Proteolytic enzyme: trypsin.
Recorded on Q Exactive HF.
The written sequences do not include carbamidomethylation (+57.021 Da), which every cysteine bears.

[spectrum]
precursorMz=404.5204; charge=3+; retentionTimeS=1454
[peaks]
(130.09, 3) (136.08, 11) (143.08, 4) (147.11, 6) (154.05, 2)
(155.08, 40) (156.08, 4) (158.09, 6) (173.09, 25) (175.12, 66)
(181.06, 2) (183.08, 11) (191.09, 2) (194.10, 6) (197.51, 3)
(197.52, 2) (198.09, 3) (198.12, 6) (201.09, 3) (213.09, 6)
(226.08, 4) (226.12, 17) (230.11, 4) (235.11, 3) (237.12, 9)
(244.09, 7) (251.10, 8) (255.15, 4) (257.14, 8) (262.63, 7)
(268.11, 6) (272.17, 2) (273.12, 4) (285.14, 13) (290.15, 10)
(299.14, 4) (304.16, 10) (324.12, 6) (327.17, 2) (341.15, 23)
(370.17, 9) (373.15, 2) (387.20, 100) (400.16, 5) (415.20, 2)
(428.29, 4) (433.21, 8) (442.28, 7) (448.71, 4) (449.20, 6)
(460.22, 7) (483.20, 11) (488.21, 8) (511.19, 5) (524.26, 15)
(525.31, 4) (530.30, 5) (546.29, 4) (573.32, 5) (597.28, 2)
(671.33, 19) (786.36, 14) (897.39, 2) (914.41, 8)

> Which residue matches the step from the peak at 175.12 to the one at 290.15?
For a gap of 115.03, the match is aspartate (D), with residue mass 115.03.

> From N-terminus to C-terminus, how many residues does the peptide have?
A total of 10 residues.

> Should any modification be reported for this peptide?
Negative.

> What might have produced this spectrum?
EAPQDFHPDR - high, 99%

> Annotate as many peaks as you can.
* 158.09 = y(1)-NH3
* 173.09 = a(2)
* 175.12 = y(1)
* 183.08 = b(2)-H2O
* 194.10 = y(3)^2
* 198.12 = int(PQ-CO)
* 201.09 = b(2)
* 213.09 = int(PD)
* 226.12 = int(PQ)
* 244.09 = int(QD)
* 257.14 = int(FH-CO)
* 262.63 = y(4)^2
* 273.12 = y(2)-NH3
* 285.14 = int(FH)
* 290.15 = y(2)
* 341.15 = int(PQD)
* 370.17 = y(3)-NH3
* 387.20 = y(3)
* 400.16 = int(DFH)
* 448.71 = y(7)-H2O^2
* 449.20 = y(7)-NH3^2
* 488.21 = int(PQDF)
* 524.26 = y(4)
* 671.33 = y(5)
* 786.36 = y(6)
* 897.39 = y(7)-NH3
* 914.41 = y(7)

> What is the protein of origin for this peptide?
Filamin A (FLNA, F7BH02), residues 665 to 674.